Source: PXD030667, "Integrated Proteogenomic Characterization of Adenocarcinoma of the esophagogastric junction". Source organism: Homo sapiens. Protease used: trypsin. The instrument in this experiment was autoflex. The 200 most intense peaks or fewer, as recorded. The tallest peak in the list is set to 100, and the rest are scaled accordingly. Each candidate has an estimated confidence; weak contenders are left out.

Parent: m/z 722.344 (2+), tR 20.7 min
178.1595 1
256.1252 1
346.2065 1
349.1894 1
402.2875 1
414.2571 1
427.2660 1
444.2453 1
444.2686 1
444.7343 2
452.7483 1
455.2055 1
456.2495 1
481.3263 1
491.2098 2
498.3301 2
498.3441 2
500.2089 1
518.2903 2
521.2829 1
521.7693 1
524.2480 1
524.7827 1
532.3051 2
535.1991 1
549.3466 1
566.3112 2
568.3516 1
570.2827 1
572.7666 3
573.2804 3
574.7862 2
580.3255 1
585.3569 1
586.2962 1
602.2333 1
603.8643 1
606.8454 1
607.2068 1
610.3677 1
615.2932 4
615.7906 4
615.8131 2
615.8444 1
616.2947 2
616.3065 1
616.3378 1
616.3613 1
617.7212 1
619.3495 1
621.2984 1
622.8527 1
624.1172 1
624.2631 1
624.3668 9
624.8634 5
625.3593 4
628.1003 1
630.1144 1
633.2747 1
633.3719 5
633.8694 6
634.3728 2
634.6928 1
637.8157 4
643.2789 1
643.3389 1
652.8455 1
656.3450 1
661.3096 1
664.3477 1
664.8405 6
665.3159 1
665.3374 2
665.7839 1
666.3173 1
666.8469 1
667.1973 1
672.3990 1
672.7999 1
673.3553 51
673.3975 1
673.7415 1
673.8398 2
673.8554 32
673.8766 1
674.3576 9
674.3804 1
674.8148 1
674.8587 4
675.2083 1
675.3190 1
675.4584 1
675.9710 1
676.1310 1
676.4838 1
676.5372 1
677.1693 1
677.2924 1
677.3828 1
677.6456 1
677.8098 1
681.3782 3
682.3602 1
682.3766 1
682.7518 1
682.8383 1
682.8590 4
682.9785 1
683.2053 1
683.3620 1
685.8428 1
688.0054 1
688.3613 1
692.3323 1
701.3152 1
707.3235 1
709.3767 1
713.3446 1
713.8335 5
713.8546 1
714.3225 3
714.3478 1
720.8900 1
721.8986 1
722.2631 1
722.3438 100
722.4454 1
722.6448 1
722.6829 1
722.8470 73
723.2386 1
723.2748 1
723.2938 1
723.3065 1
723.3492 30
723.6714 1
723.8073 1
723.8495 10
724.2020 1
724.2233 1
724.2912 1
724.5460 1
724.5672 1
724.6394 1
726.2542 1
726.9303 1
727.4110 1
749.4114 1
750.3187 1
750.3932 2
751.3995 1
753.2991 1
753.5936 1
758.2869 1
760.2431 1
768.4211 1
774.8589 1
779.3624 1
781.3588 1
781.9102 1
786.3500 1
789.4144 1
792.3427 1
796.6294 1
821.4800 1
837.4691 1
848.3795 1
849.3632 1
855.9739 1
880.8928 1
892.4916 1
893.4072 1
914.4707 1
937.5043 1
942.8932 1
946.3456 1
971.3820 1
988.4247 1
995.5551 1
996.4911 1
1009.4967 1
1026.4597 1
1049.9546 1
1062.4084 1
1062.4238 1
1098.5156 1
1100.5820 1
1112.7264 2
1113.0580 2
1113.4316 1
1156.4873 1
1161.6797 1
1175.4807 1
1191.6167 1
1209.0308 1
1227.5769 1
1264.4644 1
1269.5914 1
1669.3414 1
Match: VAERRS(+79.97)S(+79.97)PLLR
Probability: 99%
PTMs: phosphorylation on S6 and phosphorylation on S7; Elemental formula: C54H100N20O22P2; Calculated monoisotopic mass: 1442.6796 Da; Explained intensity: 33%; Bonds covered: 6 of 10; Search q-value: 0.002; Neutral mass: 1442.673 Da; Residues whose order the peaks leave open: A2-E3, R5-S6, P8-L9, L10-R11
Peak identities: 722.3438 parent++, 673.3553 parent-H3PO4++, 713.8335 parent-NH3++, 681.3782 b6-H3PO4, 572.7666 y8++, 498.3441 y4, 713.3446 parent-H2O++, 586.2962 b10-H3PO4++, 672.7999 y10++, 988.4247 y7, 946.3456 b7, 682.3766 b6-H3PO4 M+1, 1156.4873 b9, 779.3624 b6, 456.2495 b4, 971.3820 y7-NH3, 848.3795 b7-H3PO4